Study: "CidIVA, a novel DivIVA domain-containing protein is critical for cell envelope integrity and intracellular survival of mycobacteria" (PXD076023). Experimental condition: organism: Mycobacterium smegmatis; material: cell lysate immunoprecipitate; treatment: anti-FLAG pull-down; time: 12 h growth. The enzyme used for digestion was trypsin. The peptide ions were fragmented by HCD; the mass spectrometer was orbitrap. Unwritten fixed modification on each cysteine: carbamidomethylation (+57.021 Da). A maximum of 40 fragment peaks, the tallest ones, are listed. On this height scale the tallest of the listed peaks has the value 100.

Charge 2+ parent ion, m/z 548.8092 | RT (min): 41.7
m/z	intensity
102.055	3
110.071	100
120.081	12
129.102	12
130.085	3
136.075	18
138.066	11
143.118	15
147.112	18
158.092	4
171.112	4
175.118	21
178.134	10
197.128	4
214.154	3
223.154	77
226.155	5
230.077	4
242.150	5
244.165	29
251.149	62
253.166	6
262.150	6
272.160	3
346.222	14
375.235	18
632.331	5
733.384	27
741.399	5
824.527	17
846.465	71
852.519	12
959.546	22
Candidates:
1. HLLTAADLSR (prob. 0.99)
PTMs: none; Chemical formula: C47H81N15O15; Calculated monoisotopic mass: 1095.6037 Da; Precursor error: +0.2 ppm; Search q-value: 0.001
Fragment annotation:
102.055	3	?
110.071	100	immonium H
120.081	12	?
129.102	12	?
130.085	3	?
136.075	18	?
138.066	11	?
143.118	15	?
147.112	18	?
158.092	4	y_1-NH3
171.112	4	?
175.118	21	y_1
178.134	10	?
197.128	4	?
214.154	3	?
223.154	77	a_2
226.155	5	?
230.077	4	?
242.150	5	?
244.165	29	?
251.149	62	b_2
253.166	6	?
262.150	6	y_2
272.160	3	?
346.222	14	b_3-H2O
375.235	18	y_3
632.331	5	y_6
733.384	27	y_7
741.399	5	?
824.527	17	?
846.465	71	y_8
852.519	12	?
959.546	22	y_9